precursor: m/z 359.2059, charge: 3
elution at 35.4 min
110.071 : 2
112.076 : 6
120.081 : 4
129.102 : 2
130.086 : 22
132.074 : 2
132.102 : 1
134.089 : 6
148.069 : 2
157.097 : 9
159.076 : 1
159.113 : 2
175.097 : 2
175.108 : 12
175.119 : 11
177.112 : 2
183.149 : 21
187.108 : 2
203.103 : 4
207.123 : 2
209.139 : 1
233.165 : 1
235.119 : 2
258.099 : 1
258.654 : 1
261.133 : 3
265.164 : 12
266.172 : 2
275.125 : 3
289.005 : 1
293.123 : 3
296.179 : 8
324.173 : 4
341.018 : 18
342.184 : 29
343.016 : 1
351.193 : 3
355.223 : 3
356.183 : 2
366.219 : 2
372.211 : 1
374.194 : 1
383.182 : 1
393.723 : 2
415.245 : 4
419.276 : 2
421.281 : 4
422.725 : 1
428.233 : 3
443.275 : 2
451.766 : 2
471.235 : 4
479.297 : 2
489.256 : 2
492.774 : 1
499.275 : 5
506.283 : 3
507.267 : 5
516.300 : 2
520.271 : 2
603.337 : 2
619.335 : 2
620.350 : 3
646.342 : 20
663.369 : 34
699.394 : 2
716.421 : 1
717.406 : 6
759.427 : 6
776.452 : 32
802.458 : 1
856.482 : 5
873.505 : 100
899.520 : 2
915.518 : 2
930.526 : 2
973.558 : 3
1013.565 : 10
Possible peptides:
* TTPIFANRR (secure)
Modified residues: none | Molecular formula: C47H78N16O13 | Error: +2.3 ppm | Cleavages seen: 5 of 8 | Organism: Homo sapiens
Identified fragments: imm. F 120.081; a2+ 175.108; y1+ 175.119; b2+ 203.103; y4++ 258.654; y3-NH3+ 428.233; int(FANR) 489.256; y4-NH3+ 499.275; y4+ 516.300; y5-NH3+ 646.342; y5+ 663.369; int(PIFANR) 699.394; y6-NH3+ 759.427; y6+ 776.452; y7-NH3+ 856.482; y7+ 873.505

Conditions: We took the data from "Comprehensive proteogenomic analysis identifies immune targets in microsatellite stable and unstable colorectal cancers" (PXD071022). The sample material stems from Homo sapiens. Experimental condition: material: primary tumor tissue (colon); clinical group: colorectal adenocarcinoma; extract: HLA class I peptides (W6/32 immunoprecipitation). The peptides were measured without protease digestion. Acquisition was done on Orbitrap Ascend.